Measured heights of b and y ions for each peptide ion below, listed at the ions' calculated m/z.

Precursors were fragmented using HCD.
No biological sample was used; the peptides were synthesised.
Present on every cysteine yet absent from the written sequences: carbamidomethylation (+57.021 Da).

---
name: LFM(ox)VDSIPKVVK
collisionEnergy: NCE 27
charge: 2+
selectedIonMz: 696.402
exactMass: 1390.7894
peak_list:
- [147.113, 0.170, "y1+"]
- [246.181, 0.180, "y2+"]
- [261.160, 0.290, "b2+"]
- [345.250, 0.080, "y3+"]
- [408.195, 0.610, "b3+"]
- [443.274, 0.030, "y8++"]
- [473.345, 0.030, "y4+"]
- [492.808, 0.020, "y9++"]
- [507.264, 0.100, "b4+"]
- [566.326, 1.000, "y10++"]
- [570.397, 0.740, "y5+"]
- [573.815, 0.050, "b10++"]
- [622.291, 0.110, "b5+"]
- [639.860, 0.490, "y11++"]
- [683.481, 0.110, "y6+"]
- [709.323, 0.070, "b6+"]
- [770.513, 0.360, "y7+"]
- [822.407, 0.070, "b7+"]
- [885.540, 0.790, "y8+"]
- [984.609, 0.750, "y9+"]
- [1131.644, 0.320, "y10+"]
- [1146.623, 0.090, "b10+"]
- [1245.691, 0.080, "b11+"]

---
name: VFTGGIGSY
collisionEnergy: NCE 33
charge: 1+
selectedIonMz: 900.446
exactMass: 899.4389
peak_list:
- [182.081, 0.730, "y1+"]
- [247.144, 0.850, "b2+"]
- [269.113, 0.560, "y2+"]
- [326.135, 0.600, "y3+"]
- [348.192, 0.250, "b3+"]
- [405.213, 0.160, "b4+"]
- [439.219, 0.260, "y4+"]
- [462.235, 1.000, "b5+"]
- [496.240, 0.180, "y5+"]
- [553.262, 0.150, "y6+"]
- [575.319, 0.340, "b6+"]
- [632.340, 0.120, "b7+"]
- [654.309, 0.370, "y7+"]
- [719.372, 0.100, "b8+"]

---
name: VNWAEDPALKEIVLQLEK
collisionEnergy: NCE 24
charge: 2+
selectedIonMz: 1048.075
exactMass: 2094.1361
peak_list:
- [147.113, 0.100, "y1+"]
- [214.119, 0.130, "b2+"]
- [276.155, 0.130, "y2+"]
- [389.239, 0.310, "y3+"]
- [400.198, 0.270, "b3+"]
- [471.235, 0.190, "b4+"]
- [517.298, 0.190, "y4+"]
- [600.278, 0.140, "b5+"]
- [630.382, 0.230, "y5+"]
- [683.854, 0.050, "b12++"]
- [690.927, 0.320, "y12++"]
- [715.305, 0.610, "b6+"]
- [729.451, 0.110, "y6+"]
- [733.388, 0.070, "b13++"]
- [748.440, 0.090, "y13++"]
- [789.930, 0.040, "b14++"]
- [812.961, 0.080, "y14++"]
- [842.535, 0.080, "y7+"]
- [848.480, 0.160, "y15++"]
- [853.959, 0.120, "b15++"]
- [883.394, 0.070, "b8+"]
- [910.501, 0.080, "b16++"]
- [941.520, 0.390, "y16++"]
- [971.577, 0.150, "y8+"]
- [975.023, 0.060, "b17++"]
- [996.479, 0.080, "b9+"]
- [998.541, 0.140, "y17++"]
- [1099.672, 0.170, "y9+"]
- [1124.573, 0.040, "b10+"]
- [1212.756, 0.080, "y10+"]
- [1253.616, 0.050, "b11+"]
- [1283.793, 0.050, "y11+"]
- [1366.700, 0.100, "b12+"]
- [1380.846, 1.000, "y12+"]
- [1465.769, 0.190, "b13+"]
- [1495.873, 0.180, "y13+"]
- [1578.853, 0.120, "b14+"]
- [1624.916, 0.180, "y14+"]
- [1695.953, 0.100, "y15+"]
- [1706.911, 0.100, "b15+"]
- [1819.995, 0.060, "b16+"]
- [1949.038, 0.050, "b17+"]

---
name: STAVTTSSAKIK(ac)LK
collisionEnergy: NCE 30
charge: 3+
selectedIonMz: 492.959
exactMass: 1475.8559
peak_list:
- [147.113, 0.080, "y1+"]
- [189.087, 0.270, "b2+"]
- [260.124, 0.080, "b3+"]
- [260.197, 0.050, "y2+"]
- [359.193, 0.010, "b4+"]
- [415.279, 0.030, "y7++"]
- [430.302, 0.080, "y3+"]
- [458.795, 0.120, "y8++"]
- [509.319, 0.260, "y9++"]
- [543.386, 0.070, "y4+"]
- [559.843, 0.970, "y10++"]
- [609.377, 0.590, "y11++"]
- [644.895, 1.000, "y12++"]
- [671.481, 0.060, "y5+"]
- [695.419, 0.040, "y13++"]
- [742.519, 0.060, "y6+"]
- [829.551, 0.120, "y7+"]
- [916.583, 0.170, "y8+"]
- [1017.630, 0.120, "y9+"]
- [1118.678, 0.120, "y10+"]

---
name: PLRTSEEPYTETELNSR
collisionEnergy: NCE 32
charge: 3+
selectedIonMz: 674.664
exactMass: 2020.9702
peak_list:
- [175.119, 0.070, "y1+"]
- [211.144, 0.020, "b2+"]
- [262.151, 0.070, "y2+"]
- [342.687, 0.070, "b6++"]
- [360.188, 0.020, "y6++"]
- [367.245, 0.060, "b3+"]
- [376.194, 0.160, "y3+"]
- [407.209, 0.200, "b7++"]
- [455.735, 0.800, "b8++"]
- [468.293, 0.020, "b4+"]
- [475.233, 0.010, "y8++"]
- [489.278, 0.370, "y4+"]
- [537.267, 0.050, "b9++"]
- [555.325, 0.050, "b5+"]
- [587.791, 0.080, "b10++"]
- [605.291, 0.060, "y10++"]
- [618.321, 0.310, "y5+"]
- [652.312, 0.030, "b11++"]
- [684.367, 0.290, "b6+"]
- [719.368, 0.670, "y6+"]
- [813.410, 1.000, "b7+"]
- [848.411, 0.420, "y7+"]
- [906.424, 0.020, "y15++"]
- [910.463, 0.040, "b8+"]
- [949.458, 0.570, "y8+"]
- [1073.526, 0.180, "b9+"]
- [1112.522, 0.130, "y9+"]
- [1174.574, 0.030, "b10+"]
- [1209.575, 0.060, "y10+"]
- [1303.616, 0.020, "b11+"]

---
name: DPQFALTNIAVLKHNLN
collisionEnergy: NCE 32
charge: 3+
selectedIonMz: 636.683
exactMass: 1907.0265
peak_list:
- [133.061, 0.340, "y1+"]
- [213.087, 0.050, "b2+"]
- [246.145, 0.120, "y2+"]
- [341.146, 0.050, "b3+"]
- [369.716, 0.260, "y6++"]
- [419.251, 0.130, "y7++"]
- [454.769, 0.200, "y8++"]
- [488.214, 0.040, "b4+"]
- [497.247, 0.330, "y4+"]
- [511.311, 0.160, "y9++"]
- [559.251, 0.060, "b5+"]
- [568.333, 0.060, "y10++"]
- [618.857, 0.240, "y11++"]
- [625.342, 1.000, "y5+"]
- [675.399, 0.190, "y12++"]
- [710.917, 0.550, "y13++"]
- [738.426, 0.620, "y6+"]
- [837.494, 0.470, "y7+"]
- [908.531, 0.640, "y8+"]
- [1021.615, 0.140, "y9+"]
- [1135.658, 0.100, "y10+"]
- [1236.706, 0.120, "y11+"]

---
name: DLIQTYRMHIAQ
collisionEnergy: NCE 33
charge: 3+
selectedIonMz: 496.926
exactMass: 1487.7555
peak_list:
- [147.076, 1.000, "y1+"]
- [218.114, 0.821, "y2+"]
- [229.118, 0.811, "b2+"]
- [331.198, 0.105, "y3+"]
- [342.202, 0.053, "b3+"]
- [445.740, 0.011, "b7++"]
- [459.734, 0.042, "y7++"]
- [468.257, 0.063, "y4+"]
- [510.258, 0.211, "y8++"]
- [511.260, 0.021, "b8++"]
- [574.287, 0.526, "y9++"]
- [579.790, 0.053, "b9++"]
- [599.297, 0.021, "y5+"]
- [630.830, 0.726, "y10++"]
- [636.332, 0.032, "b10++"]
- [755.398, 0.042, "y6+"]
- [918.461, 0.084, "y7+"]
- [1019.509, 0.305, "y8+"]
- [1021.514, 0.053, "b8+"]
- [1147.568, 0.032, "y9+"]
- [1158.572, 0.021, "b9+"]

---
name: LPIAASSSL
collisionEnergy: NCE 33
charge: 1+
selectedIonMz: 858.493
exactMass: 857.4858
peak_list:
- [211.144, 1.000, "b2+"]
- [219.134, 0.095, "y2+"]
- [306.166, 0.053, "y3+"]
- [324.228, 0.442, "b3+"]
- [393.198, 0.032, "y4+"]
- [395.265, 0.748, "b4+"]
- [466.302, 0.432, "b5+"]
- [553.334, 0.137, "b6+"]
- [640.366, 0.053, "b7+"]
- [727.398, 0.063, "b8+"]
- [745.409, 0.179, "y8+"]

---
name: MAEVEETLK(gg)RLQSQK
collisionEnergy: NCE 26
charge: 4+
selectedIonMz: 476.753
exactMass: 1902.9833
peak_list:
- [147.113, 0.080, "y1+"]
- [203.085, 0.230, "b2+"]
- [332.127, 0.130, "b3+"]
- [362.203, 0.040, "y3+"]
- [372.228, 0.050, "y8+++"]
- [380.227, 0.100, "y6++"]
- [405.910, 0.130, "y9+++"]
- [431.196, 0.080, "b4+"]
- [448.925, 0.020, "y10+++"]
- [472.250, 0.210, "b11+++"]
- [490.262, 0.030, "y4+"]
- [491.939, 0.050, "y11+++"]
- [501.296, 0.310, "y7++"]
- [524.962, 0.270, "y12+++"]
- [557.838, 0.410, "y8++"]
- [560.238, 0.070, "b5+"]
- [567.976, 0.130, "y13+++"]
- [591.655, 0.580, "y14+++"]
- [603.346, 0.020, "y5+"]
- [608.362, 0.540, "y9++"]
- [672.883, 0.560, "y10++"]
- [689.281, 0.040, "b6+"]
- [737.405, 1.000, "y11++"]
- [786.939, 0.900, "y12++"]
- [790.329, 0.030, "b7+"]
- [851.460, 0.060, "y13++"]

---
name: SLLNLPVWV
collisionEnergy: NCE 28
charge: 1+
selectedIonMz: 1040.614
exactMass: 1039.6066
peak_list:
- [201.123, 0.220, "b2+"]
- [304.166, 0.680, "y2+"]
- [314.207, 0.420, "b3+"]
- [428.250, 0.390, "b4+"]
- [500.287, 1.000, "y4+"]
- [541.334, 0.380, "b5+"]
- [613.371, 0.150, "y5+"]
- [638.387, 0.090, "b6+"]
- [737.456, 0.100, "b7+"]
- [923.535, 0.130, "b8+"]

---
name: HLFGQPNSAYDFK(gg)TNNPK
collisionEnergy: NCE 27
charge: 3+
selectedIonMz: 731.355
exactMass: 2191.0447
peak_list:
- [147.113, 0.060, "y1+"]
- [244.166, 0.310, "y2+"]
- [251.150, 0.510, "b2+"]
- [358.208, 0.070, "y3+"]
- [397.701, 0.090, "b7++"]
- [398.219, 0.150, "b3+"]
- [408.222, 0.080, "y6++"]
- [441.217, 0.370, "b8++"]
- [455.240, 0.060, "b4+"]
- [472.251, 0.210, "y4+"]
- [481.756, 0.210, "y7++"]
- [539.270, 0.110, "y8++"]
- [558.267, 0.030, "b10++"]
- [573.299, 0.440, "y5+"]
- [583.299, 1.000, "b5+"]
- [620.801, 0.170, "y9++"]
- [656.320, 0.070, "y10++"]
- [680.352, 0.030, "b6+"]
- [699.836, 0.040, "y11++"]
- [794.394, 0.140, "b7+"]
- [805.384, 0.480, "y13++"]
- [810.384, 0.040, "b13++"]
- [815.437, 0.330, "y6+"]
- [860.908, 0.090, "b14++"]
- [881.426, 0.210, "b8+"]
- [897.924, 0.060, "y15++"]
- [952.464, 0.420, "b9+"]
- [962.505, 0.370, "y7+"]
- [971.458, 0.160, "y16++"]
- [974.950, 0.040, "b16++"]
- [1077.532, 0.620, "y8+"]
- [1115.527, 0.150, "b10+"]
- [1230.554, 0.220, "b11+"]
- [1240.596, 0.510, "y9+"]
- [1311.633, 0.130, "y10+"]
- [1377.622, 0.070, "b12+"]
- [1398.665, 0.090, "y11+"]
- [1609.760, 0.040, "y13+"]

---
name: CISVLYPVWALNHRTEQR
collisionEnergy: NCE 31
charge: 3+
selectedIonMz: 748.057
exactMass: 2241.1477
peak_list:
- [175.119, 0.107, "y1+"]
- [274.122, 0.464, "b2+"]
- [303.178, 0.107, "y2+"]
- [361.154, 0.155, "b3+"]
- [432.220, 0.036, "y3+"]
- [460.222, 0.048, "b4+"]
- [533.268, 0.024, "y4+"]
- [562.800, 0.024, "y9++"]
- [655.839, 0.048, "y10++"]
- [705.373, 0.024, "y11++"]
- [753.900, 0.548, "y12++"]
- [826.428, 0.036, "y6+"]
- [835.432, 0.667, "y13++"]
- [891.974, 0.607, "y14++"]
- [941.508, 0.238, "y15++"]
- [970.496, 0.024, "b16++"]
- [985.024, 1.000, "y16++"]
- [1041.566, 0.048, "y17++"]

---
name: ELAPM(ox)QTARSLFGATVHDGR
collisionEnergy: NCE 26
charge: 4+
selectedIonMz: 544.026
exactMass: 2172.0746
peak_list:
- [232.140, 0.060, "y2+"]
- [242.617, 0.040, "y4++"]
- [243.134, 0.120, "b2+"]
- [314.171, 0.030, "b3+"]
- [342.675, 0.020, "y6++"]
- [347.167, 0.020, "y3+"]
- [406.704, 0.020, "y8++"]
- [462.913, 0.020, "y13+++"]
- [480.238, 0.050, "y9++"]
- [484.226, 0.080, "y4+"]
- [496.595, 0.030, "y14+++"]
- [539.281, 0.090, "y15+++"]
- [583.295, 0.030, "y5+"]
- [588.293, 0.080, "y16+++"]
- [620.644, 1.000, "y17+++"]
- [644.323, 0.250, "y18+++"]
- [684.342, 0.020, "y6+"]
- [744.389, 0.020, "y14++"]
- [808.419, 0.050, "y15++"]
- [812.401, 0.020, "y8+"]
- [881.936, 0.020, "y16++"]
- [959.469, 0.020, "y9+"]